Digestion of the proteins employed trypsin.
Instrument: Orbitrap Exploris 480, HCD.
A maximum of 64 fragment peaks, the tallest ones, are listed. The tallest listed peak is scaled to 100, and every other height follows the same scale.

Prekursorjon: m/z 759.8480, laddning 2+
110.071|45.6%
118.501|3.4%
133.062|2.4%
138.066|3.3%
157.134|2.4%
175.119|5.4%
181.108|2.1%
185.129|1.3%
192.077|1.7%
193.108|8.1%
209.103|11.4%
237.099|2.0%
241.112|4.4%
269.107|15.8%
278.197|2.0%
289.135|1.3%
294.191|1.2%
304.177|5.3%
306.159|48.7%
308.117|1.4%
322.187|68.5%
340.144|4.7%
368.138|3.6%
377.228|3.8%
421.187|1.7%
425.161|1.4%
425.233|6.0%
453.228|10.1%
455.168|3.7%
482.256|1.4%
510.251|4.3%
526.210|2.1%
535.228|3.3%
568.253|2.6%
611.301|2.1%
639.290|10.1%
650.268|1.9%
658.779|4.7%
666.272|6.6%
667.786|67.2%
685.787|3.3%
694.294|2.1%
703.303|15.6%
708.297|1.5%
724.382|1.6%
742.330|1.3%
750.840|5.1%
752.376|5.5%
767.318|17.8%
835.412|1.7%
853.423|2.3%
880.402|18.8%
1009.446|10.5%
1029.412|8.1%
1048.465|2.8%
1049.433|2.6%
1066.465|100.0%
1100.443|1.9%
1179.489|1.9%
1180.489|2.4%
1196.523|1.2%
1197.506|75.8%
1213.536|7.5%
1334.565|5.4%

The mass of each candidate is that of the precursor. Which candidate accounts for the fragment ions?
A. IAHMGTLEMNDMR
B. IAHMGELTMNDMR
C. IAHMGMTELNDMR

Answer: B

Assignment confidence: 0.99
Ions assigned:
110.071 imm(H)
157.134 a2
175.119 y1
181.108 int AH-CO
185.129 b2
209.103 int AH
241.112 int HM-CO
269.107 int HM
289.135 y2-NH3
294.191 a3
304.177 b3-H2O
306.159 y2
322.187 b3
340.144 int AHM
421.187 y3
425.233 a4
453.228 b4
455.168 int HMGE
482.256 a5
510.251 b5
535.228 y4
611.301 a6
639.290 b6
658.779 y11-H2O^2
666.272 y5
667.786 y11^2
694.294 y12-H2O^2
703.303 y12^2
724.382 a7
750.840 precursor-H2O^2
752.376 b7
767.318 y6
835.412 b8-H2O
853.423 b8
880.402 y7
1009.446 y8
1049.433 y9-NH3
1066.465 y9
1179.489 y10-H2O
1180.489 y10-NH3
1197.506 y10
1213.536 b11
1334.565 y11